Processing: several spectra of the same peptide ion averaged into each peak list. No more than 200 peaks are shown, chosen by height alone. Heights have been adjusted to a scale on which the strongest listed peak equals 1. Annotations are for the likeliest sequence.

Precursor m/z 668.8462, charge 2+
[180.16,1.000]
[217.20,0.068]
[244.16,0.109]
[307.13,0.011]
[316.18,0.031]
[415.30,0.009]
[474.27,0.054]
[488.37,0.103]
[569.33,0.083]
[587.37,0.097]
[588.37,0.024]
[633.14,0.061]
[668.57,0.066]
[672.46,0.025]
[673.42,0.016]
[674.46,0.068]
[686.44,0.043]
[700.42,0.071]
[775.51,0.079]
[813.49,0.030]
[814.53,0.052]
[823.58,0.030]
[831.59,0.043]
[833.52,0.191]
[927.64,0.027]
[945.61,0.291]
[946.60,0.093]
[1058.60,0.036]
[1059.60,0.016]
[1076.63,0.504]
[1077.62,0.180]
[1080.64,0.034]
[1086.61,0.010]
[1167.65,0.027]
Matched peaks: 488.37 -> y4; 674.46 -> y6 +AD; 775.51 -> y7 +T; 945.61 -> y9 +IG; 1076.63 -> y10 +M; 814.53 -> y8-H2O; 927.64 -> y9-H2O; 1058.60 -> y10-H2O; 244.16 -> b2-NH3; 831.59 -> b8-H2O; 946.60 -> y9 13C; 1077.62 -> y10 13C
Hits: {"LM(+15.99)MIGTADEIVK": "favoured", "LMM(+15.99)IGTADEIVK": "outside chance"}

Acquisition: The sample originates from Zea mays. Note that fragmentation was by HCD. Low-resolution MS/MS; allow 0.5 m/z on fragment masses.